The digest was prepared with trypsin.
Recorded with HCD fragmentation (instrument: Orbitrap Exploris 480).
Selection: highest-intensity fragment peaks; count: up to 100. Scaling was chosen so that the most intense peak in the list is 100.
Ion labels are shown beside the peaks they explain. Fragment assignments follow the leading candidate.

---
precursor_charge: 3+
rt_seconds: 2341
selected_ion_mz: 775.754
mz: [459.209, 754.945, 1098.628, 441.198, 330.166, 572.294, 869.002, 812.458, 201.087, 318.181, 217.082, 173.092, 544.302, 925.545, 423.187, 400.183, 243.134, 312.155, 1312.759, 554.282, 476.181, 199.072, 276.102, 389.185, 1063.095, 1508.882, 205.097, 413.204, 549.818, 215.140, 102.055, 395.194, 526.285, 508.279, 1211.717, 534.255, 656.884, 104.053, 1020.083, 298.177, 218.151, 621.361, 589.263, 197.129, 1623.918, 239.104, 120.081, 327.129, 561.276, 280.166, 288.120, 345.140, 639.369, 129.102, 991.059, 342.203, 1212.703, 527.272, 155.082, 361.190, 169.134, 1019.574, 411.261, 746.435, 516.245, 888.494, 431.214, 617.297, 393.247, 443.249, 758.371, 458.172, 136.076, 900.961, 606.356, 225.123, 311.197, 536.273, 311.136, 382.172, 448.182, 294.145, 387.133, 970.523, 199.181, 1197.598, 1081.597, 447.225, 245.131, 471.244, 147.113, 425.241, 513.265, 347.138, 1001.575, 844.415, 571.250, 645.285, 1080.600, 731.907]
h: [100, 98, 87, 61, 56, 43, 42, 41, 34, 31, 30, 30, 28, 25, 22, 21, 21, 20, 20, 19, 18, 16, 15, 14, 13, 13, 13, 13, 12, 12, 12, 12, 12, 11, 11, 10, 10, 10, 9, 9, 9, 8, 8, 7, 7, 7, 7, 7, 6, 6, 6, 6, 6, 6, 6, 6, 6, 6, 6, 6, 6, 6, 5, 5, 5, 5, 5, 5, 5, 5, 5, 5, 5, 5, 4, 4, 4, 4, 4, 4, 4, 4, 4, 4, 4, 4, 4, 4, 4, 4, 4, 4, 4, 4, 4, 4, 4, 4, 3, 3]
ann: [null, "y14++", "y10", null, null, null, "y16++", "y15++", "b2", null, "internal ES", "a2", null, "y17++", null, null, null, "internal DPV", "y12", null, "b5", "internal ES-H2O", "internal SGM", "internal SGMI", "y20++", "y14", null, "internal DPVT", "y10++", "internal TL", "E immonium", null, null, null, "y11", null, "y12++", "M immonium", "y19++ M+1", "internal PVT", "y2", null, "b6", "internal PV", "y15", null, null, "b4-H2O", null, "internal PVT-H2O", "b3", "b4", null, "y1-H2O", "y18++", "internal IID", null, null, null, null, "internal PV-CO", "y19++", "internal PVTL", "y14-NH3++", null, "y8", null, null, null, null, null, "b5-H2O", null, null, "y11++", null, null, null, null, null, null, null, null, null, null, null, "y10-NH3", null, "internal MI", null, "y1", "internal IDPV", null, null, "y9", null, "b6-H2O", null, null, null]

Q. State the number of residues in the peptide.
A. Peptide length = 22 residues.

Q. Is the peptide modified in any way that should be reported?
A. The answer is no.

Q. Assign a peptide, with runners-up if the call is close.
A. {"AESGMIIDPVTLPLNSVVRDAK": "confident"}

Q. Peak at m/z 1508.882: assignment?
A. The peak at m/z 1508.882 belongs to y14, i.e. the last 14 residues (PVTLPLNSVVRDAK), charge 1+.